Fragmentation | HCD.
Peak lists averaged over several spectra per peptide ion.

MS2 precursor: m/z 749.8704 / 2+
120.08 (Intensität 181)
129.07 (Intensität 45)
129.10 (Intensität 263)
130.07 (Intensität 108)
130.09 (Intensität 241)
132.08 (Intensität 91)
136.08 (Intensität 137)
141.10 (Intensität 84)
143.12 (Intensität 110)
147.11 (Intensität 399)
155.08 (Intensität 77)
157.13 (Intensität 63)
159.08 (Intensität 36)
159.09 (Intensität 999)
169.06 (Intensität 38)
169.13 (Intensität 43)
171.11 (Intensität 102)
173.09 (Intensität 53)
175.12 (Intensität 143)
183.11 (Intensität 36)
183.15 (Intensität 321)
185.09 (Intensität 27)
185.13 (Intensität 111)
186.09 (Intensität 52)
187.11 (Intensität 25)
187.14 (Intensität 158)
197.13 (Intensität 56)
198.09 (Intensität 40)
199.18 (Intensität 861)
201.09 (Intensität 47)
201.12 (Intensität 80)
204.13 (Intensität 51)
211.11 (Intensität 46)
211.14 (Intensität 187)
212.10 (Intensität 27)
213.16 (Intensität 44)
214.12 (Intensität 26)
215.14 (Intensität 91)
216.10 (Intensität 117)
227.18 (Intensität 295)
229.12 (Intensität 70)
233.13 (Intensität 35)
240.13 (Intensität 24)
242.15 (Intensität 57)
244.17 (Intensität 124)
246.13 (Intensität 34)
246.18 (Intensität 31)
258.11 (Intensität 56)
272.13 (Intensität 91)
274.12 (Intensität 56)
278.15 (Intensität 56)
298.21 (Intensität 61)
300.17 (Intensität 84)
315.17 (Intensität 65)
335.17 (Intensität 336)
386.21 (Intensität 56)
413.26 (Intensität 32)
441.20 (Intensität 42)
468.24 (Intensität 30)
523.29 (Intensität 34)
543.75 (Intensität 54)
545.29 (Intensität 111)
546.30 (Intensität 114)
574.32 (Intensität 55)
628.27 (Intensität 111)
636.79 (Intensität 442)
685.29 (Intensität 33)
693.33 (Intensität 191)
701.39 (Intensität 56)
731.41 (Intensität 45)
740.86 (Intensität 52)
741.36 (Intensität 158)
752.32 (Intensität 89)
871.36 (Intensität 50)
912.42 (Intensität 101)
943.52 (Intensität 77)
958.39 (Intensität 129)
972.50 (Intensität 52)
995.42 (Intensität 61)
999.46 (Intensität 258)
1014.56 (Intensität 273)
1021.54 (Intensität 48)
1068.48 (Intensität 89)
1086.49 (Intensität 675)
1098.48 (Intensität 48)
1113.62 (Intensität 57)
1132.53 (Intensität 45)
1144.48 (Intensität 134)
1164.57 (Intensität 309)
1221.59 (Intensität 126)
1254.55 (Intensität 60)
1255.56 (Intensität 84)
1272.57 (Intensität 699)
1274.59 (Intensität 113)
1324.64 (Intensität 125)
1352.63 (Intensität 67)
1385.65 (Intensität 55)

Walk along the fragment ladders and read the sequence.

Precursor: m/z 749.8704; charge: 2+; neutral mass: 1497.726 Da.

y ladder as read from the C-terminus, with water plus a proton (19.018) as the base:
y1 147.11: +128.09 = K
y2 278.15: +131.04 = M
y3 335.17: +57.02 = G
y ion 685.29: +350.12 = an unassigned stretch
y ion 912.42: +227.13 = possibly A + R, or L/I + N, or Q + V (order not shown)
y ion 999.46: +87.04 = S
y ion 1086.49: +87.03 = S
y ion 1272.57: +186.08 = W
y ion 1385.65: +113.08 = L/I
Going from the last y ion to the whole peptide (MH+): 113.08 = L/I

b ladder from the N-terminus, baseline proton = 1.007:
b2 227.18: +226.17 = a gap consistent with L/I + L/I
b3 413.26: +186.08 = W
b ion 1164.57: +751.31 = an unassigned stretch
b ion 1221.59: +57.02 = G
b ion 1352.63: +131.04 = M
From the last b ion to the whole peptide (MH+, less water): 128.09 = K

Partial sequence: LLWSS[227.13][350.12]GMK. Read L as L or I.

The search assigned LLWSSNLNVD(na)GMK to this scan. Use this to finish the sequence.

The gap of 227.13 is NL, calculated 227.127.
The gap of 350.12 is NVD(na), calculated 350.120.
Whole peptide: calculated 1497.726 Da, measured 1497.726.

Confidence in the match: firm
Annotation:
- Imm-W, 159.09
- a2, 199.18
- y11, 1272.57
- y10, 1086.49
- y11^2+, 636.79
- y1, 147.11
- y3, 335.17
- b10, 1164.57
- b2, 227.18
- y1-18, 129.10
- y9, 999.46
- y1-17, 130.09
- y12^2+, 693.33
- precursor-17^2+, 741.36
- b11, 1221.59
- a12, 1324.64
- y11-17^2+, 628.27
- y8, 912.42
- y10-18, 1068.48
- y11-18 isotope, 1255.56
- internal LW, 300.17
- b12, 1352.63
- internal SNL, 315.17
- y11-18, 1254.55
- y2, 278.15
- internal WS, 274.12
- y12, 1385.65
- y10^2+, 543.75
- precursor-18^2+, 740.86
- internal WS-28, 246.13
- y6, 685.29
- b3, 413.26
- internal NV, 214.12